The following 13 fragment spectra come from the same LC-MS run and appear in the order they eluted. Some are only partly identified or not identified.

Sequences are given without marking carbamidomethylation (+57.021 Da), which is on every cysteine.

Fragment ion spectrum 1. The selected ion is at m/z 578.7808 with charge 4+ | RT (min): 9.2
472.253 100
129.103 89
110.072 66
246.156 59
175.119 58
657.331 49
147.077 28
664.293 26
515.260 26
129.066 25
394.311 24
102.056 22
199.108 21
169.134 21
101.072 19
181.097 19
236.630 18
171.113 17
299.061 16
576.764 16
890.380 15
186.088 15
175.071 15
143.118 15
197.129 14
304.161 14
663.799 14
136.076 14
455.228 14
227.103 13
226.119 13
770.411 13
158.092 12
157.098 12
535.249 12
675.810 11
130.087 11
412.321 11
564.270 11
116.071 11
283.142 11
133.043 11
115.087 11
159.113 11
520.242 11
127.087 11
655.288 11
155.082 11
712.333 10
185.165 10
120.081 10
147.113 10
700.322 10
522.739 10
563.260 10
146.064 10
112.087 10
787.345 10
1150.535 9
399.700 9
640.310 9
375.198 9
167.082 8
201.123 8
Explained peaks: {"imm Q": 101.072, "imm E": 102.056, "imm H": 110.072, "imm R-NH3": 112.087, "int(PG-CO)": 127.087, "int(LG-CO)": 143.118, "a2": 147.077, "int(PG)": 155.082, "y1-NH3": 158.092, "int(PV-CO)": 169.134, "int(LG)": 171.113, "b2": 175.071, "y1": 175.119, "int(TP-H2O)": 181.097, "int(GQ)": 186.088, "int(PV)": 197.129, "int(TP)": 199.108, "int(QP)": 226.119, "int(PE)": 227.103, "y4++": 236.630, "y2": 246.156, "int(PGQ)": 283.142, "y3": 375.198, "y4-NH3": 455.228, "y4": 472.253, "int(PVN[Deamidated]NH)": 563.260, "y6-NH3": 640.310, "y6": 657.331, "b13-H2O++": 663.799, "b13-NH3++": 664.293, "y7": 770.411}
Assignment: SSPVN[Deamidated]NHHSPGQTPTLGQPEAR (outside chance); SSPVNN[Deamidated]HHSPGQTPTLGQPEAR (outside chance); SSPVNNHHSPGQ[Deamidated]TPTLGQPEAR (outside chance)

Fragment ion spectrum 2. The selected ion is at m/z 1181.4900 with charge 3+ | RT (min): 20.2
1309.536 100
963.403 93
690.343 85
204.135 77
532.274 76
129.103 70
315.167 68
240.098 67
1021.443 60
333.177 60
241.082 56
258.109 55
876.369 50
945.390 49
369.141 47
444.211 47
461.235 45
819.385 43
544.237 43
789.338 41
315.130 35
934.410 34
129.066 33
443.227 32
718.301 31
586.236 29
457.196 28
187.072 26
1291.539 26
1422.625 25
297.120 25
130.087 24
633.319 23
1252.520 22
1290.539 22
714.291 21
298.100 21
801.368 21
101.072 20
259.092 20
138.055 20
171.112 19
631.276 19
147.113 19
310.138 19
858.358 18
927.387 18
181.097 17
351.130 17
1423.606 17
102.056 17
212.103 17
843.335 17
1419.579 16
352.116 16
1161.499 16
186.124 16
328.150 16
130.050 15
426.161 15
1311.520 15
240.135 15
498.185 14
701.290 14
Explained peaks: {"imm Q": 101.072, "imm E": 102.056, "int(GA)": 129.066, "y1-H2O": 129.103, "y1-NH3": 130.087, "y1": 147.113, "int(IG)": 171.112, "y2-H2O": 186.124, "int(EG)": 187.072, "y2": 204.135, "int(EQ-H2O)": 240.098, "b2-H2O": 240.135, "int(EE-H2O)": 241.082, "int(EQ)": 258.109, "int(EE)": 259.092, "int(EQG-H2O)": 297.120, "int(PTE-H2O)": 310.138, "int(EQG)": 315.130, "b3": 315.167, "int(PTE)": 328.150, "y3": 333.177, "y4-H2O": 443.227, "y4-NH3": 444.211, "int(PTEE)": 457.196, "y4": 461.235, "y5": 532.274, "b6": 544.237, "int(PTEEE)": 586.236, "b7": 631.276, "y6": 633.319, "y7": 690.343, "b15-H2O++": 701.290, "int(PTEEEQ)": 714.291, "b8": 718.301, "b9": 789.338, "y8-H2O": 801.368, "y8": 819.385, "b10-H2O": 858.358, "b10": 876.369, "y9": 934.410, "b11-H2O": 945.390, "b11": 963.403, "y10": 1021.443, "b13": 1161.499, "y12": 1252.520, "b14": 1290.539, "b14 isotope": 1291.539, "y13": 1309.536, "b15": 1419.579, "y14": 1422.625}
Assignment: KEGGGDSSASSPTEEEQEQGEIGACSDEGTAQEGK with an M+1 precursor (uncertain); KEGGGDSSASSPTEEEQEQ[Deamidated]GEIGACSDEGTAQEGK (outside chance); KEGGGDSSASSPTEEEQ[Deamidated]EQGEIGACSDEGTAQEGK (outside chance)

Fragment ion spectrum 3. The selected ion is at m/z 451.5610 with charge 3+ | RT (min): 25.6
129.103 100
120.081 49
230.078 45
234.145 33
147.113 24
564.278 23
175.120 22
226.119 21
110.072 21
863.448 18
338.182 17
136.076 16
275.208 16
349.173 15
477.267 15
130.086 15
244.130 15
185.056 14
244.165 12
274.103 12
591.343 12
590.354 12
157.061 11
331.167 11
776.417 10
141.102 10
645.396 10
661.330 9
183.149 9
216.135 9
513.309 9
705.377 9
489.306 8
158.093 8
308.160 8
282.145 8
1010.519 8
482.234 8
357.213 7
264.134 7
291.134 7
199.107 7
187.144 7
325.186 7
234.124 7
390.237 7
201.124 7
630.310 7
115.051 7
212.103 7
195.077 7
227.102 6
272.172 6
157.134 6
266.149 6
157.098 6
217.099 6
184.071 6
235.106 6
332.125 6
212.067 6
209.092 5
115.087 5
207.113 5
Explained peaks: {"imm F": 120.081, "y1-H2O": 129.103, "y1-NH3": 130.086, "y1": 147.113, "a2": 201.124, "y2-H2O": 216.135, "y2": 234.145, "int(SAD)": 274.103, "y3": 349.173, "int(DIK)": 357.213, "y4": 477.267, "y5": 590.354, "y6": 705.377, "y7": 776.417, "y8": 863.448, "y9": 1010.519}
Assignment: IN[Deamidated]NFSADIKDSK (favoured); INN[Deamidated]FSADIKDSK (outside chance)

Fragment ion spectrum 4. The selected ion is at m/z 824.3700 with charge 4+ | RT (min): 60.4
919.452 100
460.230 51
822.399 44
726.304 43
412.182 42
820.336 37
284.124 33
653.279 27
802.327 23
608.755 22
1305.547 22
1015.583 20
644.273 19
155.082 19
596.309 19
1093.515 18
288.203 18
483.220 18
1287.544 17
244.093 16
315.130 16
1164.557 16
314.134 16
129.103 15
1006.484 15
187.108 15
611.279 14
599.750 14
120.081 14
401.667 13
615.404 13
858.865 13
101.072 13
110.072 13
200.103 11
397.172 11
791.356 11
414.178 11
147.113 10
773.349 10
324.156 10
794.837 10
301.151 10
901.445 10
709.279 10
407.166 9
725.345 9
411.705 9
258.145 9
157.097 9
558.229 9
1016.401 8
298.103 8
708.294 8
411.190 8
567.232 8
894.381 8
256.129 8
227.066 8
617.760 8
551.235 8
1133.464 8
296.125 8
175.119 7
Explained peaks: {"imm Q": 101.072, "imm H": 110.072, "imm F": 120.081, "y1-H2O": 129.103, "y1": 147.113, "int(GP)": 155.082, "int(QA)": 200.103, "int(QD)": 244.093, "y2-NH3": 258.145, "int(PGE)": 284.124, "int(DPT-H2O)": 296.125, "int(DPT)": 314.134, "int(GEQ)": 315.130, "int(PPE)": 324.156, "b7-H2O++": 401.667, "int(HGPD)": 407.166, "int(PDPT)": 411.190, "y7++": 411.705, "int(PGEQ)": 412.182, "b3": 414.178, "y8++": 460.230, "int(PGEQA)": 483.220, "b4": 551.235, "b10-H2O++": 558.229, "b10++": 567.232, "y5": 596.309, "b11-H2O++": 608.755, "int(PGEQAQ)": 611.279, "b11++": 617.760, "b12-H2O++": 644.273, "b12++": 653.279, "y6": 725.345, "b15++": 794.837, "b7-H2O": 802.327, "b7": 820.336, "y7": 822.399, "b16++": 858.865, "b17++": 894.381, "y8-H2O": 901.445, "y8": 919.452, "y9": 1006.484, "y10": 1093.515, "b10": 1133.464, "y11": 1164.557, "b12-H2O": 1287.544, "b12": 1305.547}
Assignment: EFHHGPDPTDTAPGEQAQDVASSPPESSFQK with an M+1 precursor (favoured); EFHHGPDPTDTAPGEQAQ[Deamidated]DVASSPPESSFQK (outside chance)

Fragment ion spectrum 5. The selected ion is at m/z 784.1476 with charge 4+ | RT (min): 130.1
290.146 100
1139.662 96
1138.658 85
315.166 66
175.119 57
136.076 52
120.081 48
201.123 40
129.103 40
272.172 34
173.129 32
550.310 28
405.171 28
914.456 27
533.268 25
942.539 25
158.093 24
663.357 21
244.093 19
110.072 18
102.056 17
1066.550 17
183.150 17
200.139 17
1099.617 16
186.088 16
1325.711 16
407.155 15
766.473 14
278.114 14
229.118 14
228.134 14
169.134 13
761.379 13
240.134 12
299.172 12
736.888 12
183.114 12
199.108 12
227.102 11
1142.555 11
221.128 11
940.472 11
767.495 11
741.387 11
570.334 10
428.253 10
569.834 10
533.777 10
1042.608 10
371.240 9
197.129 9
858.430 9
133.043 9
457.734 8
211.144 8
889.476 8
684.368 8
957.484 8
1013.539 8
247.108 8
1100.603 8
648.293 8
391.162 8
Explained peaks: {"imm E": 102.056, "imm F": 120.081, "imm Y": 136.076, "a2": 158.093, "y1": 175.119, "int(PI-CO)": 183.150, "b2": 186.088, "int(PE-CO)": 199.108, "int(EV-CO)": 201.123, "int(PI)": 211.144, "int(PE)": 227.102, "int(EV)": 229.118, "int(NE)": 244.093, "int(YN)": 278.114, "y2": 290.146, "b3": 299.172, "int(NEF)": 391.162, "y3": 405.171, "int(YNE)": 407.155, "b8++": 457.734, "y4": 533.268, "y9++": 550.310, "y5": 648.293, "y11++": 663.357, "b6": 684.368, "y12++": 736.888, "y6": 761.379, "y14++": 858.430, "y7": 889.476, "b8": 914.456, "b9": 1013.539, "y9": 1099.617, "b10": 1142.555, "y11": 1325.711}
Assignment: NALKQETEVELYNEFPEPIKLDKN[Deamidated]DR (secure)

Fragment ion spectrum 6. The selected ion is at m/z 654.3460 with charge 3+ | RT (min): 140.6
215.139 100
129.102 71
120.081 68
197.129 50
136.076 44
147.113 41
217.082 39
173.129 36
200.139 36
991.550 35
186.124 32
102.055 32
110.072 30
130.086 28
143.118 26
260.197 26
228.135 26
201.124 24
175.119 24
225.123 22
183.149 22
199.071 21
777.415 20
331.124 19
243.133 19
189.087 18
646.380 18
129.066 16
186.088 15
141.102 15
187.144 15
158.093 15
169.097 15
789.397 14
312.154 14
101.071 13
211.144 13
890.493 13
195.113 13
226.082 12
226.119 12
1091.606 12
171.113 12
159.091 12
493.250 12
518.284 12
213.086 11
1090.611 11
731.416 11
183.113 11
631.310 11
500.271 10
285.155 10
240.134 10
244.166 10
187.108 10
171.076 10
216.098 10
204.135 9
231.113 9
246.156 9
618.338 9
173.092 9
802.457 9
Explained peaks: {"a1": 102.055, "y1-H2O": 129.102, "y1-NH3": 130.086, "y1": 147.113, "a2": 215.139, "b2-H2O": 225.123, "b2": 243.133, "y2": 260.197, "int(NAV)": 285.155, "b3-H2O": 312.154, "int(SEN)": 331.124, "y4-H2O": 500.271, "y4": 518.284, "y5": 646.380, "y6": 777.415, "y7": 890.493, "y8": 991.550, "y9": 1090.611, "y9 isotope": 1091.606}
Assignment: ELSENINAVTLMKEELK (secure)

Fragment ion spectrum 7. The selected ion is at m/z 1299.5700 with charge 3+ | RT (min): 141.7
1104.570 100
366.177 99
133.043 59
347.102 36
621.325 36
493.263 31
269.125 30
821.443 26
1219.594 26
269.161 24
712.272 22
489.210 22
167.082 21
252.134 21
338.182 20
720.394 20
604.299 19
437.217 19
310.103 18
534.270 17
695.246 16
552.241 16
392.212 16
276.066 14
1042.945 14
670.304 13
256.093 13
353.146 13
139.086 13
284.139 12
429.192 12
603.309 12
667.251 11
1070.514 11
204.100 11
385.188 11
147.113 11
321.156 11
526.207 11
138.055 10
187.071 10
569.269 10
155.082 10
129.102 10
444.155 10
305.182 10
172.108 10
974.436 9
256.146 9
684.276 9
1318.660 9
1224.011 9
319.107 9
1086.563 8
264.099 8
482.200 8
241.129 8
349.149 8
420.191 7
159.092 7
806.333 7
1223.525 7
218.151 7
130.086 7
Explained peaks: {"y1-H2O": 129.102, "y1-NH3": 130.086, "imm C(cam)": 133.043, "y1": 147.113, "imm W": 159.092, "b2": 187.071, "y2": 218.151, "int(PPG)": 252.134, "int(PGN)": 269.125, "y3": 305.182, "a3": 319.107, "b3": 347.102, "int(PPGN)": 366.177, "int(PWT)": 385.188, "y4": 392.212, "int(PGNPA)": 437.217, "b4": 444.155, "y5": 493.263, "int(PPGNPA)": 534.270, "y6-H2O": 603.309, "y6-NH3": 604.299, "y6": 621.325, "a7": 684.276, "b7-NH3": 695.246, "b7": 712.272, "y7": 720.394, "y8": 821.443, "y10-H2O": 1086.563, "y10": 1104.570, "y11": 1219.594, "y12": 1318.660}
Assignment: ADCPPGNPAPTSNHGPDATEAEEDFVDPWTVQTSSAK with an M+1 precursor (favoured); ADCPPGNPAPTSN[Deamidated]HGPDATEAEEDFVDPWTVQTSSAK (outside chance)

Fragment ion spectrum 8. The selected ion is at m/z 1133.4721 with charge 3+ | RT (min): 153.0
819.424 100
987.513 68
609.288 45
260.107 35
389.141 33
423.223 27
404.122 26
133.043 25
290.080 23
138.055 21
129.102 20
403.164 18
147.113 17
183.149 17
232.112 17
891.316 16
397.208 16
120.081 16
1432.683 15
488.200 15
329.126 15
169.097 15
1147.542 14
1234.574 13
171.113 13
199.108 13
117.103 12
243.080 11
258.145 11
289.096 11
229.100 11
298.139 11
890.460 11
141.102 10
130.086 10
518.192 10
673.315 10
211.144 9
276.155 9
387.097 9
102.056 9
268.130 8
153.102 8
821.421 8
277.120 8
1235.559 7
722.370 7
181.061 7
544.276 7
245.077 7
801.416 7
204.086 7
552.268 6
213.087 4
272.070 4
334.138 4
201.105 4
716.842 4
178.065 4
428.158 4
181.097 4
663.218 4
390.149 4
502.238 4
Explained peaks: {"imm E": 102.056, "imm F": 120.081, "y1-H2O": 129.102, "y1-NH3": 130.086, "imm C(cam)": 133.043, "int(PA-CO)": 141.102, "y1": 147.113, "int(PA)": 169.097, "int(IG)": 171.113, "int(TP-H2O)": 181.097, "int(PI-CO)": 183.149, "int(TP)": 199.108, "int(PM-CO)": 201.105, "int(PI)": 211.144, "int(DP)": 213.087, "int(PM)": 229.100, "a2": 232.112, "int(DE)": 245.077, "y2-H2O": 258.145, "b2": 260.107, "int(CE-H2O)": 272.070, "y2": 276.155, "int(EF)": 277.120, "int(CQ)": 289.096, "int(CE)": 290.080, "int(CPA)": 329.126, "int(GEF)": 334.138, "int(PIGE)": 397.208, "int(CEL)": 403.164, "int(CQD)": 404.122, "y3": 423.223, "int(PMCV)": 488.200, "b4": 502.238, "int(CELD)": 518.192, "int(PIGEF)": 544.276, "y4": 552.268, "y5": 609.288, "int(PIGEFE)": 673.315, "y13++": 716.842, "y6": 722.370, "y7-H2O": 801.416, "y7": 819.424, "y8": 890.460, "y9": 987.513, "y10": 1147.542, "y11": 1234.574, "y13": 1432.683}
Assignment: VCELDENN[Deamidated]TPMCVCQDPTSCPAPIGEFEK (uncertain); VCELDEN[Deamidated]NTPMCVCQDPTSCPAPIGEFEK (outside chance); VCELDENNTPMCVCQ[Deamidated]DPTSCPAPIGEFEK (outside chance)

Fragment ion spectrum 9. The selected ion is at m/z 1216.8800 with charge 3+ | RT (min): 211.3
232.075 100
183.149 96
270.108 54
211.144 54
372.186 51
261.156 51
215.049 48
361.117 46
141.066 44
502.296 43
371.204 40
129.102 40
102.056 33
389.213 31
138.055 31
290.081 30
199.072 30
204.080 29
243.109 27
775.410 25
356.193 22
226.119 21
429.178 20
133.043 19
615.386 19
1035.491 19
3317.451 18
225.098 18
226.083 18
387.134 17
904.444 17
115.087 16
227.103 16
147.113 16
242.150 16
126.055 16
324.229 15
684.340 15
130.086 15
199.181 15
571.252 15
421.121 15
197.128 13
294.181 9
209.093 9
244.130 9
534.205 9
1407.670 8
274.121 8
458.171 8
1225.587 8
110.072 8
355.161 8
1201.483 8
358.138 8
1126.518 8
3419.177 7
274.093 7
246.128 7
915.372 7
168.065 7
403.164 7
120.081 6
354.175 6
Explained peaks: {"imm E": 102.056, "imm H": 110.072, "imm F": 120.081, "y1-H2O": 129.102, "y1-NH3": 130.086, "imm C(cam)": 133.043, "y1": 147.113, "a2": 204.080, "b2": 232.075, "y2-NH3": 244.130, "y2": 261.156, "int(PII)": 324.229, "int(IQN)": 356.193, "int(DNQ)": 358.138, "b3": 361.117, "y3-H2O": 371.204, "y3-NH3": 372.186, "int(CEP)": 387.134, "y3": 389.213, "int(ECL)": 403.164, "int(MEC)": 421.121, "b4": 458.171, "y4": 502.296, "int(LMEC)": 534.205, "b5": 571.252, "y5": 615.386, "b6": 684.340, "y6": 775.410, "y7": 904.444, "y8": 1035.491, "y12": 1407.670}
Assignment: ACEPIIQNFCHDVADNQIDSGDLMECLIQNK with an M+1 precursor (probable)

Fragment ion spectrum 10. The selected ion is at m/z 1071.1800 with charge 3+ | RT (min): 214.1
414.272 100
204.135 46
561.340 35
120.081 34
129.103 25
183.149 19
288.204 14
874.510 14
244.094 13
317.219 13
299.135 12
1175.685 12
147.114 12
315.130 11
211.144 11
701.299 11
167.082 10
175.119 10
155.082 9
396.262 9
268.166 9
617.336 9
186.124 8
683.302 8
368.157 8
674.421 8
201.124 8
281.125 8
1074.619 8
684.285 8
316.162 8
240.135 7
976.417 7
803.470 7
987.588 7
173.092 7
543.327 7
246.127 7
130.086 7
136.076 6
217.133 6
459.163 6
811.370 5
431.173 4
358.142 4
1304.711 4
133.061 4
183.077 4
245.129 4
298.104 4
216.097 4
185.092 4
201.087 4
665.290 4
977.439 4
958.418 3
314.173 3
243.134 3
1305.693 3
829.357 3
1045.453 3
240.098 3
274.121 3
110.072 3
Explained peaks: {"imm F": 120.081, "y1-H2O": 129.103, "y1-NH3": 130.086, "y1": 147.114, "int(SP-H2O)": 167.082, "a2": 173.092, "b2-H2O": 183.077, "int(PL-CO)": 183.149, "int(SP)": 185.092, "y2-H2O": 186.124, "b2": 201.087, "int(SL)": 201.124, "y2": 204.135, "int(PL)": 211.144, "int(SQ)": 216.097, "int(FP-CO)": 217.133, "int(LE)": 243.134, "int(DQ)": 244.094, "int(FP)": 245.129, "int(CL-CO)": 246.127, "int(PLG)": 268.166, "int(CL)": 274.121, "int(PSN-H2O)": 281.125, "b3-H2O": 298.104, "int(PSN)": 299.135, "int(LAE)": 314.173, "int(ADQ)": 315.130, "y3": 317.219, "y4-H2O": 396.262, "y4": 414.272, "int(PSNC)": 459.163, "y5": 561.340, "y6": 674.421, "b6-H2O": 683.302, "b6-NH3": 684.285, "b6": 701.299, "y7": 803.470, "b7-H2O": 811.370, "b7": 829.357, "y8": 874.510, "b8-H2O": 958.418, "y9": 987.588, "b9-H2O": 1045.453, "y10": 1074.619, "y11": 1175.685, "y12": 1304.711}
Assignment: EADQKEQFSQGSPSNCLETSLAEIFPLGK with an M+1 precursor (favoured); EADQKEQFSQGSPSN[Deamidated]CLETSLAEIFPLGK (outside chance)

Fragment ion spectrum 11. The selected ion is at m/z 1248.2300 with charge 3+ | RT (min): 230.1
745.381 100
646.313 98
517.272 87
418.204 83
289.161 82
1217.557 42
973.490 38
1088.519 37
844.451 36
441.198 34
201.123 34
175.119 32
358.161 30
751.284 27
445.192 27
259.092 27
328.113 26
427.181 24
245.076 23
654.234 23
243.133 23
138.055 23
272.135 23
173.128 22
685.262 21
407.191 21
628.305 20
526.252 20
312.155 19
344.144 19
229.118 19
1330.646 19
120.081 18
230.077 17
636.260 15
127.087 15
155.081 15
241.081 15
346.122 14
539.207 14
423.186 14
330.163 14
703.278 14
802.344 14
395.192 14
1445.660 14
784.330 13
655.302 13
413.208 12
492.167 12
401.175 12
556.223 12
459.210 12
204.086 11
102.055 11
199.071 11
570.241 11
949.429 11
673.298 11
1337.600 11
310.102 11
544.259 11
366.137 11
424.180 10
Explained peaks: {"a1": 102.055, "imm F": 120.081, "int(GP-CO)": 127.087, "int(GP)": 155.081, "int(SL-CO)": 173.128, "y1": 175.119, "int(SL)": 201.123, "int(DI)": 229.118, "int(DN)": 230.077, "b2-H2O": 241.081, "int(LE)": 243.133, "int(ED)": 245.076, "b2": 259.092, "y2-NH3": 272.135, "y2": 289.161, "int(ESL-H2O)": 312.155, "b3-H2O": 328.113, "int(ESL)": 330.163, "int(EDV)": 344.144, "b3": 346.122, "int(LED)": 358.161, "y3-NH3": 401.175, "int(PPPD)": 407.191, "y3": 418.204, "int(PPDN)": 424.180, "b4-H2O": 441.198, "int(SLED)": 445.192, "b4": 459.210, "y4": 517.272, "int(PPDND)": 539.207, "b5-H2O": 570.241, "y5-H2O": 628.305, "int(PPPDND)": 636.260, "y5": 646.313, "int(PPDNDD)": 654.234, "b6-H2O": 685.262, "b6": 703.278, "y6": 745.381, "b7-H2O": 784.330, "b7": 802.344, "y7": 844.451, "y8": 973.490, "y9": 1088.519, "y10": 1217.557, "y11": 1330.646, "y12": 1445.660}
Assignment: EESLEDVLGPPPDNDDVVNDFDIEDEVVEVENR with an M+1 precursor (uncertain); EESLEDVLGPPPDNDDVVN[Deamidated]DFDIEDEVVEVENR (outside chance); EESLEDVLGPPPDN[Deamidated]DDVVNDFDIEDEVVEVENR (outside chance)

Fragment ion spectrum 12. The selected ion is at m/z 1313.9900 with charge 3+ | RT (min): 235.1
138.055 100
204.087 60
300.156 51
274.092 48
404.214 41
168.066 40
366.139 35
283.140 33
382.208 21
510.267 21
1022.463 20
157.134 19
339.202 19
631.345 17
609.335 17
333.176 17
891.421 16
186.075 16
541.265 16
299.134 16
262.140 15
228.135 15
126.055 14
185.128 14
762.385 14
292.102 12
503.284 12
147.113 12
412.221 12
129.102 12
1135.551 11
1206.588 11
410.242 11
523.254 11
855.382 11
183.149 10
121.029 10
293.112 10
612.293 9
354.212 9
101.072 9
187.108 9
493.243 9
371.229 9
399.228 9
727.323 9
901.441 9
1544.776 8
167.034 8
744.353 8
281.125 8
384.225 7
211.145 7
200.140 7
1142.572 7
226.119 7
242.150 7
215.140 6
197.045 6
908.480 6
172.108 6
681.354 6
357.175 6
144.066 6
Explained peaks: {"imm Q": 101.072, "y1-H2O": 129.102, "y1": 147.113, "a2": 157.134, "b2": 185.128, "int(GAV)": 228.135, "int(AVA)": 242.150, "y2": 262.140, "int(PSN-H2O)": 281.125, "int(PGQ)": 283.140, "int(PSN)": 299.134, "b3": 300.156, "y3": 333.176, "int(LQP)": 339.202, "int(NLE)": 357.175, "a4": 371.229, "int(VPGQ)": 382.208, "b4": 399.228, "y4": 404.214, "int(PLQA)": 410.242, "int(PSNL)": 412.221, "y5": 503.284, "int(PGQVQ)": 510.267, "int(PSNLE)": 541.265, "int(PGQVQV)": 609.335, "y7": 631.345, "b7": 681.354, "y8": 762.385, "y9": 891.421, "b9": 908.480, "y10": 1022.463, "y11": 1135.551, "y12": 1206.588, "y15": 1544.776}
Assignment: AIDVPGQVQVYELQPSNLEADQPLQAIMEMGAVAADK with an M+1 precursor (probable)

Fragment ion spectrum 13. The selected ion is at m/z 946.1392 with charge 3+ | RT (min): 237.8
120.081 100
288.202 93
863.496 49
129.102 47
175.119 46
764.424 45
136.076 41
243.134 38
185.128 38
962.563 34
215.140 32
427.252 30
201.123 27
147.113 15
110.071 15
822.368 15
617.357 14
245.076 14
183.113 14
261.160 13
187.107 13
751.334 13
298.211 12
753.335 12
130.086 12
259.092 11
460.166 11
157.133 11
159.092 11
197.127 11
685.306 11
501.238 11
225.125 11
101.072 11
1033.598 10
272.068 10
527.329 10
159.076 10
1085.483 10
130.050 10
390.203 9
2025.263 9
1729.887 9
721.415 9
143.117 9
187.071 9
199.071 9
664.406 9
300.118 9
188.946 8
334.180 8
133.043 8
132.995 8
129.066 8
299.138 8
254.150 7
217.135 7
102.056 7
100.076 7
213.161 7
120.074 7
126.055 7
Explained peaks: {"int(AG-CO)": 101.072, "imm E": 102.056, "imm F": 120.081, "int(AG)": 129.066, "imm C(cam)": 133.043, "a2": 157.133, "int(SA)": 159.076, "y1": 175.119, "int(LS-H2O)": 183.113, "b2": 185.128, "int(GE)": 187.071, "int(TI-H2O)": 197.127, "int(LS)": 201.123, "int(TI)": 215.140, "int(LE-H2O)": 225.125, "int(LE)": 243.134, "int(ED)": 245.076, "int(FL)": 261.160, "y2": 288.202, "b3": 298.211, "int(PDS)": 300.118, "b4": 427.252, "y5": 617.357, "y6": 764.424, "y7": 863.496, "y8": 962.563, "y9": 1033.598}
Assignment: LALEPDSPCTFLSAGEDAVVFTIDLR (probable)

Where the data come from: The sample analysed here came from Homo sapiens. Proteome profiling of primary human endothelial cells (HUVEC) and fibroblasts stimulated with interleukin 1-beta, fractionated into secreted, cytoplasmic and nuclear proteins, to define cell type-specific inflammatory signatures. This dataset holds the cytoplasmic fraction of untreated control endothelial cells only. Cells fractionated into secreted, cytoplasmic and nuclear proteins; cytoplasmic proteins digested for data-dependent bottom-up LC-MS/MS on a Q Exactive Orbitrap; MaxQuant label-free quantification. The proteins were cleaved with trypsin. Frag. method: HCD.